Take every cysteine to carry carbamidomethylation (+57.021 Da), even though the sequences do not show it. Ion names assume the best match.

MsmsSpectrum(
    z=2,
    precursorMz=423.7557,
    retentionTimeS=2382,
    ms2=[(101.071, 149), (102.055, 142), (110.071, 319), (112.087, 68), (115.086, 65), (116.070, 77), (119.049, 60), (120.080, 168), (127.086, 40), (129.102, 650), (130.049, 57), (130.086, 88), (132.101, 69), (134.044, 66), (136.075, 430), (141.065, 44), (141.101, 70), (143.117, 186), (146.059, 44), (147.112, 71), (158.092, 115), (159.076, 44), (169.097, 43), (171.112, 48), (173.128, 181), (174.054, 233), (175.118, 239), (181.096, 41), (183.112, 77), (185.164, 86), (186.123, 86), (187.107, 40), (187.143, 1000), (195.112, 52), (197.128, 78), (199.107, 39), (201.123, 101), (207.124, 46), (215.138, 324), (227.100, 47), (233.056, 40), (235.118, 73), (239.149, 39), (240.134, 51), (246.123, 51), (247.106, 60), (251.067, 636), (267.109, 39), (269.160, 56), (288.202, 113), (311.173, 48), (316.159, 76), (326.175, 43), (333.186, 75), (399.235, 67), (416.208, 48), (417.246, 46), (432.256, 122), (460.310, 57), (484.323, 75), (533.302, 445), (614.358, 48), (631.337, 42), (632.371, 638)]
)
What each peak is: 112.09 = immonium R-NH3, 158.09 = y1-NH3, 175.12 = y1, 187.14 = a2, 197.13 = b2-H2O, 215.14 = b2, 316.16 = y3-NH3, 333.19 = y3, 432.26 = y4, 533.30 = y5, 614.36 = y6-H2O, 632.37 = y6
Peptide matches:
  TLVTVSAR [very strong]
Molecular formula: C36H67N11O12
Monoisotopic mass: 845.4971 Da
Error: -0.3 ppm
Matched intensity: 37%
From protein: DNA-directed RNA polymerase subunit omega (rpoZ, O35011)
Neutral mass: 845.497 Da
Residues the ladder does not order: T1-L2, S6-A7

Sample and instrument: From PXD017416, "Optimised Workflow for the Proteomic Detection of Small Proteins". Taxon: Bacillus subtilis subsp. subtilis str. 168. The digesting enzyme was trypsin. Frag. method: HCD.